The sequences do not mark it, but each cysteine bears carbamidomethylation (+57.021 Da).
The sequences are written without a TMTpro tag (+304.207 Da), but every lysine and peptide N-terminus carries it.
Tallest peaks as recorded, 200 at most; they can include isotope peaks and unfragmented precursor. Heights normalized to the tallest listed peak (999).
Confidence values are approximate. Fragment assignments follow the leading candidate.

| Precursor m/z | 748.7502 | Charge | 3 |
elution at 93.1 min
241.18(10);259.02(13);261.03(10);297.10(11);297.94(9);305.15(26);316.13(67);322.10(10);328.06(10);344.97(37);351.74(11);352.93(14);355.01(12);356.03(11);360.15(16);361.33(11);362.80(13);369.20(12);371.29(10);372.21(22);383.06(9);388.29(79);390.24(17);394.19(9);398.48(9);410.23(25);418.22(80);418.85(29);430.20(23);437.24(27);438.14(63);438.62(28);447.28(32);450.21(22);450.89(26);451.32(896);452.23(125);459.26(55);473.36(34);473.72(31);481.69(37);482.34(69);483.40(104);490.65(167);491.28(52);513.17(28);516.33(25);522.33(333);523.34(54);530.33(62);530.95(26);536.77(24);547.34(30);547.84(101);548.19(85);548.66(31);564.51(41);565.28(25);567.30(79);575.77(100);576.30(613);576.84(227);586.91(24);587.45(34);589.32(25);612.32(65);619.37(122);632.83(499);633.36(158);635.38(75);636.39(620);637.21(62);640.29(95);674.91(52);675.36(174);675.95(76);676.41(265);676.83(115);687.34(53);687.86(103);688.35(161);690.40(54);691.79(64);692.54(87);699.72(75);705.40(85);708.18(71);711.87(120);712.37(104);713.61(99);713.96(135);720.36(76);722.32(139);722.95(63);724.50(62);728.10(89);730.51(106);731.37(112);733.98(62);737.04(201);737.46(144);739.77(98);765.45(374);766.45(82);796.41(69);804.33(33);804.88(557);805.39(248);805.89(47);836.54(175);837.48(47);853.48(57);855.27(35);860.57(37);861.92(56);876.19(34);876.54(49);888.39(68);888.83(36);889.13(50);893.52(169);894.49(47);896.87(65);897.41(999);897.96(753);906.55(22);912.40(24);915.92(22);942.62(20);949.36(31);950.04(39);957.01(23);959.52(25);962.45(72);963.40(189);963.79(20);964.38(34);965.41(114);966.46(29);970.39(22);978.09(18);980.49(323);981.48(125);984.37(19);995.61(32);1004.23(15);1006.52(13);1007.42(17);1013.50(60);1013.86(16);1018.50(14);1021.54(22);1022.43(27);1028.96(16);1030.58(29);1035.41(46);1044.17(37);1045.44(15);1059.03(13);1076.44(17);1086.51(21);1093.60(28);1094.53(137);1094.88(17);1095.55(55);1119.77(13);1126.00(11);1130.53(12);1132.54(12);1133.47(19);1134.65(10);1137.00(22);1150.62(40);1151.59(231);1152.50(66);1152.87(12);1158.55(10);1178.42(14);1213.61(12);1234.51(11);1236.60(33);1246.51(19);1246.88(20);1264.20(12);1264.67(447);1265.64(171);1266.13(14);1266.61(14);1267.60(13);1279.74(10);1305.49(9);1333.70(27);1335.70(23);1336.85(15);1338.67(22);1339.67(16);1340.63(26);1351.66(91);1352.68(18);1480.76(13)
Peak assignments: 451.32 y1 | 522.33 y2 | 765.45 y4 | 893.52 y5 | 980.49 y6 | 1093.60 y7 | 1150.62 y8 | 575.77 y8++ | 640.29 y9++ | 418.22 b1 | 836.54 b5 | 965.41 b6 | 483.40 b6++ | 1094.53 b7 | 1151.59 b8 | 1264.67 b9 | 632.83 b9++ | 1351.66 b10 | 676.41 b10++ | 897.41 b14++ | 963.40 y6-NH3 | 731.37 b11-H2O++ | 619.37 y3-NH3 or b3-NH3 | 636.39 y3 or b3 | 804.88 y12++ or b12++ | 452.23 y1 isotope | 523.34 y2 isotope | 766.45 y4 isotope | 837.48 b5 isotope | 894.49 y5 isotope | 966.46 b6 isotope | 981.48 y6 isotope | 1152.50 b8 isotope | 1265.64 b9 isotope | 1352.68 b10 isotope
Peptide call: IFASIEEGISQENAK
Confidence: 99%
Lower-ranked matches: none in contention
Modified residues: only the fixed ones
Molecular formula: C87[13C]14H164N20[15N]4O32
Mass error: -0.3 ppm
Share of listed intensity explained: 48%
Backbone bonds with an ion: 10 of 14
Measured neutral mass: 2243.229 Da
Residues whose order the peaks leave open: F2-I5, E12-N13

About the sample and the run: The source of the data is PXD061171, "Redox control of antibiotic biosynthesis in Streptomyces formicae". Source species: Streptomyces formicae. The sample: material: whole-cell biomass; medium: SFM agar; time: 5 days growth. The protein sample was treated with trypsin for digestion. MS/MS on Orbitrap Eclipse, fragmentation by CID. Low-resolution MS/MS; allow 0.5 m/z on fragment masses.